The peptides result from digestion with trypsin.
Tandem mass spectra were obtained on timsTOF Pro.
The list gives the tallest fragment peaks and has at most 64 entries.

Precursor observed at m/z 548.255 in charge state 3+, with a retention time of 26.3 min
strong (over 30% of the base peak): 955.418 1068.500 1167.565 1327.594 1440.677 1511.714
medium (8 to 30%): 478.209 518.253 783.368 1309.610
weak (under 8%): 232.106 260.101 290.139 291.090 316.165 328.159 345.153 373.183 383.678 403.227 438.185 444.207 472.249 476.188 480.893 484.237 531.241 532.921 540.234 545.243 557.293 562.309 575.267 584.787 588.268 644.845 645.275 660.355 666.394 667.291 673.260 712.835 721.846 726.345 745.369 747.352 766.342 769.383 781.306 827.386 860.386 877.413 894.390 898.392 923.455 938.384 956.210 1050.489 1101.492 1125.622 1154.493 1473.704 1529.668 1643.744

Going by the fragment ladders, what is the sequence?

Neutral mass 1641.743 Da (precursor m/z 548.255, 3+).

y ladder, starting at 19.018 for water plus a proton, read from the C-terminus:
y 403.227: +384.209 = unidentified residues
y 518.253: +115.026 = D
y 783.368: +265.115 = a gap that may be H + Q (this step gives no order)
y 898.392: +115.024 = D
y 955.418: +57.026 = G
y 1068.500: +113.082 = L/I
y 1167.565: +99.065 = V
y 1327.594: +160.029 = C(+57.02)
y 1440.677: +113.083 = L/I
y 1511.714: +71.037 = A
From the last y ion up to MH+: 131.04 = M

b fragments, read from the N-terminus, starting with one proton (1.007):
b 316.165: +315.158 = unidentified residues
b 575.267: +259.102 = a gap that may be C(+57.02) + V, or M + Q (this step gives no order)
b 745.369: +170.102 = a gap that may be A + V, or G + L/I (this step gives no order)
b 860.386: +115.017 = D

Result: MALC[+57.0215]VLGD{265.115}D{384.209}, incomplete where a mass is shown. Leu and Ile weigh the same, so both are written L.

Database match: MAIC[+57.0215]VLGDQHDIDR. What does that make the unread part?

QH accounts for the 265.115 gap (calc. 265.117).
IDR accounts for the 384.209 gap (calc. 384.212).
The peptide's calculated mass is 1641.760 Da.

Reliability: 0.99
Ions assigned: 403.227 (y3), 518.253 (y4), 328.159 (y5++), 783.368 (y6), 898.392 (y7), 955.418 (y8), 478.209 (y8++), 1068.500 (y9), 1167.565 (y10), 1327.594 (y11), 1440.677 (y12), 1511.714 (y13), 316.165 (b3), 575.267 (b5), 745.369 (b7), 860.386 (b8), 766.342 (y6-NH3), 383.678 (y6-NH3++), 938.384 (y8-NH3), 1050.489 (y9-H2O), 747.352 (y13-H2O++)